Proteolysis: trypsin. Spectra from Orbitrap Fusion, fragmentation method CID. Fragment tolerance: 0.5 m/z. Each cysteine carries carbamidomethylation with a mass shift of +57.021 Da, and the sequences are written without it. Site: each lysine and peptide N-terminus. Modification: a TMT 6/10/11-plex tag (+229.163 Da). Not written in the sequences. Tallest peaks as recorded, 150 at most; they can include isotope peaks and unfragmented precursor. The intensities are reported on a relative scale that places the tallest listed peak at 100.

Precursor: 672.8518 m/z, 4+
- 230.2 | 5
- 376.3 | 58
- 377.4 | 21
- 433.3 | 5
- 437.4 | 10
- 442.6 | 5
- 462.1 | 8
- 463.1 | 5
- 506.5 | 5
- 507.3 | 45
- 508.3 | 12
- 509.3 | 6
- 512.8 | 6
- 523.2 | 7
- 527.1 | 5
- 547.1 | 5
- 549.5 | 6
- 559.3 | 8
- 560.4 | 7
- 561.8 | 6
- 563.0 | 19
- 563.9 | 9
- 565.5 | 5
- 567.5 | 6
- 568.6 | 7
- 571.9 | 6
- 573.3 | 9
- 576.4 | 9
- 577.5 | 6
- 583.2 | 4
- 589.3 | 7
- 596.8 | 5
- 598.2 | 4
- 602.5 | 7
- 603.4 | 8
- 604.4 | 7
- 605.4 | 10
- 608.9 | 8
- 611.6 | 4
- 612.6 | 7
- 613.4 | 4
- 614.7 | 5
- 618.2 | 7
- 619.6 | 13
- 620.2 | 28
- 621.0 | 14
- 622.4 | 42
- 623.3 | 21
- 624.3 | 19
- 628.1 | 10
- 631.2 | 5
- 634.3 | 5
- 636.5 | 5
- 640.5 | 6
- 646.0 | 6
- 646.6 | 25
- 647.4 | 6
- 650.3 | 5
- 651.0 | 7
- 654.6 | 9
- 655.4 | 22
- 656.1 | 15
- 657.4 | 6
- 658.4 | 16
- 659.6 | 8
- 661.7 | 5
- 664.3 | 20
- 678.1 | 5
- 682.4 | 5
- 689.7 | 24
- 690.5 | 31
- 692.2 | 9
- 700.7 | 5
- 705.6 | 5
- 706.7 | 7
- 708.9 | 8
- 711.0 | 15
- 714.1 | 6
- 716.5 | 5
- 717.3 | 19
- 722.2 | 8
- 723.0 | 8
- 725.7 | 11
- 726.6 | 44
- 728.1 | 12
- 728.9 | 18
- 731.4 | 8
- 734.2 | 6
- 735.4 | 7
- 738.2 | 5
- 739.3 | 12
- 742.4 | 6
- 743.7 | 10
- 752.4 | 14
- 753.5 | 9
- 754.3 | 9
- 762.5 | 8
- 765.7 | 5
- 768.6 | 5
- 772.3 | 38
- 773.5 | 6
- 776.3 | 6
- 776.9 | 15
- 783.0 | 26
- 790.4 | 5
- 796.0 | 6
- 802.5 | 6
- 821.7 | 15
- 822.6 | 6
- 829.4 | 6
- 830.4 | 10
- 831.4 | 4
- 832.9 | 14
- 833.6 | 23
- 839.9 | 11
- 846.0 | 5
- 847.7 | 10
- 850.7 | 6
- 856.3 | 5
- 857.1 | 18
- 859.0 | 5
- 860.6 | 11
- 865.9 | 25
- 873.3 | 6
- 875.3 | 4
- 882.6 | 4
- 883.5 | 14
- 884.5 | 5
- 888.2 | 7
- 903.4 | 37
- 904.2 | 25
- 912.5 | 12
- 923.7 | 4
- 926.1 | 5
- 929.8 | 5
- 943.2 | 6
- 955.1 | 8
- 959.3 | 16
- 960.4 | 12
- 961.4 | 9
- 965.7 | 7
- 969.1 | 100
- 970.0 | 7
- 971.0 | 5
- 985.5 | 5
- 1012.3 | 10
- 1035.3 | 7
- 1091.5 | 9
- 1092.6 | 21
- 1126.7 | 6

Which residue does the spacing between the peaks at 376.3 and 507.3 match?
A gap of 131.0 fits methionine (M), residue mass 131.0.

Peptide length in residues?
Peptide length = 20 residues.

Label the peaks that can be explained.
376.3 → y1
377.4 → y1 isotope
507.3 → y2
508.3 → y2 isotope
622.4 → y3
623.3 → y3 isotope
655.4 → b10 2+
690.5 → y10 2+
752.4 → b5
832.9 → b13 2+
883.5 → b6 or b14 2+
903.4 → y14 2+
969.1 → y15 2+
1012.3 → b7
1091.5 → b18 2+

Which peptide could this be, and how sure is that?
1. YSGSQMEILANQLTGLMDMK 99%

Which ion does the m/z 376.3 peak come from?
m/z 376.3 corresponds to y1, i.e. the last residue (K), charge 1+.

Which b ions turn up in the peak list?
b5, b7, b10, b13 and b18.

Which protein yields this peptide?
Sortilin-related receptor (SORL1, Q92673), residues 989 to 1008.

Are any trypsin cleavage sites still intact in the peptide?
It has none.